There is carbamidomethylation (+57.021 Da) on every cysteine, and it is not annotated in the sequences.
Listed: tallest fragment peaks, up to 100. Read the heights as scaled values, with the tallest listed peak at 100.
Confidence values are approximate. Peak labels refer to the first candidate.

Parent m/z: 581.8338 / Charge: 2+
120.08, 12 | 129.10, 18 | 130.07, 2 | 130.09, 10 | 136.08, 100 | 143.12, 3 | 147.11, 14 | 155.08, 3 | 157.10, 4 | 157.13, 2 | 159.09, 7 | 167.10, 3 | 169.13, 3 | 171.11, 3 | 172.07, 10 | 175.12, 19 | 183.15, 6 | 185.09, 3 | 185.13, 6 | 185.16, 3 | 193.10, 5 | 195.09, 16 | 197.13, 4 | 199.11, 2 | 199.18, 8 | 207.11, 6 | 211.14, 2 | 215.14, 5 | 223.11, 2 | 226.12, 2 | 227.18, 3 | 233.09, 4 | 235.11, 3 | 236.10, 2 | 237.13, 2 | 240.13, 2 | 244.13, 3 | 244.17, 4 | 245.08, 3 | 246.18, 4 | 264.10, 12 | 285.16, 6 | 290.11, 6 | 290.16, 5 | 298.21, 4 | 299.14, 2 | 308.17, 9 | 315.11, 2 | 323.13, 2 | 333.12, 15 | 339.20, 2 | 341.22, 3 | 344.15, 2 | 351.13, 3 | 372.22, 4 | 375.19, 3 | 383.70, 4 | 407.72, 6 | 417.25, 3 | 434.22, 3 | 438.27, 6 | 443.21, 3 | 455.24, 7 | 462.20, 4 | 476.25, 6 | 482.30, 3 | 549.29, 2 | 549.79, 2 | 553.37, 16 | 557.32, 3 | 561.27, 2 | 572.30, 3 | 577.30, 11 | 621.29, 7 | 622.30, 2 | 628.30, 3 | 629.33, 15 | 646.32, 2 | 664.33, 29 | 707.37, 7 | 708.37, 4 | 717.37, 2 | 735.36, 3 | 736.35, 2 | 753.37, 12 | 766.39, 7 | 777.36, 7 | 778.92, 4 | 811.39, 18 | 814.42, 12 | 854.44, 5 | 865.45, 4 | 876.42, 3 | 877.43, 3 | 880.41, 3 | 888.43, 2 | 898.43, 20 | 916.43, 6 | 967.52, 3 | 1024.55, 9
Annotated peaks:
* 175.12 = y1 +R
* 629.33 = y5
* 766.39 = y6 +H
* 383.70 = y6^2
* 865.45 = y7 +V
* 185.13 = b2 +IA
* 298.21 = b3 +L
* 157.13 = a2
Possible sequences:
1. IALVHPDLER (high)
Mods: none | Monoisotopic mass: 1161.6506 Da | Explained intensity: 9% | Protein: Eukaryotic translation initiation factor 6 (TIF6, A0ABP0D0Y8) | Location: 114-123
Another precursor seems to contribute: HGIFPSNYVK (2+), giving y1 147.11, b2 195.09, y2 246.18, b3 308.17, b4 455.24, y6 707.37, b7 753.37, y7 854.44, b8 916.43, y8 967.52, y9 1024.55

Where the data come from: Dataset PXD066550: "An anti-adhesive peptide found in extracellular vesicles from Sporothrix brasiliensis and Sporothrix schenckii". The material is from Sporothrix sp. Proteolysis was carried out with trypsin. Fragmentation: HCD; instrument: Orbitrap Exploris 480.